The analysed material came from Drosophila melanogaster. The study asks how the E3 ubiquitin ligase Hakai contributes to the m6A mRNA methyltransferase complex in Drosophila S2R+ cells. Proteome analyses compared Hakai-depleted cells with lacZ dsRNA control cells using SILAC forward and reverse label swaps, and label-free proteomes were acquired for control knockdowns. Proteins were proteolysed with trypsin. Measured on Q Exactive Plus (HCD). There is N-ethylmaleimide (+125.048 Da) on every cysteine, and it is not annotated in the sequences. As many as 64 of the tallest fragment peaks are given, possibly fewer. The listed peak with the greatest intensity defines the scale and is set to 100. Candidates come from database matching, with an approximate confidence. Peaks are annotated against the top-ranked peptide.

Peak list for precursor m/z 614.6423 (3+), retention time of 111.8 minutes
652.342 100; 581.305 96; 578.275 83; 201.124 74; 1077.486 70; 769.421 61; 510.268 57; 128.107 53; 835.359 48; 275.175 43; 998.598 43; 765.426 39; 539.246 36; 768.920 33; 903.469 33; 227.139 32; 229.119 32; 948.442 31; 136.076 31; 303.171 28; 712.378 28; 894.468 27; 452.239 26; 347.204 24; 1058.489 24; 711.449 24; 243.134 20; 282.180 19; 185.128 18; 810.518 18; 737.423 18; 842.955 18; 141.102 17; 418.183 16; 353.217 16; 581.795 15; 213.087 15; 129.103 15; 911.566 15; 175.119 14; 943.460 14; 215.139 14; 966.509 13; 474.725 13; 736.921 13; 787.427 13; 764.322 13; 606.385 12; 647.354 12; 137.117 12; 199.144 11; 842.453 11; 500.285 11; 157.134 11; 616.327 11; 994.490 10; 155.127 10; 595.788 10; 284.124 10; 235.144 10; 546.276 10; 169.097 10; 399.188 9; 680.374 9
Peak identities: y1 +R at 175.119, y3 +AT at 347.204, y4 +Y at 510.268, y5 +A at 581.305, y6 +A at 652.342, y7 +L at 765.426, y8 +E at 894.468, b6 at 764.322, b7 +A at 835.359, b7++ at 418.183, b8 +L at 948.442, b8++ at 474.725, b9 +E at 1077.486, b9++ at 539.246, b10++ +L at 595.788, Y immonium at 136.076
Best match: EGRYEEALELAAYATR [99%]
Formula: C80H124N22O28; Calculated mass: 1840.8955 Da; Precursor mass error: +5.2 ppm; Share of listed intensity explained: 37%; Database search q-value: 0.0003; From protein: Conserved oligomeric Golgi complex subunit 8 (Cog8, Q9VKH0); Residues: 155-170; Protein's organism: Drosophila melanogaster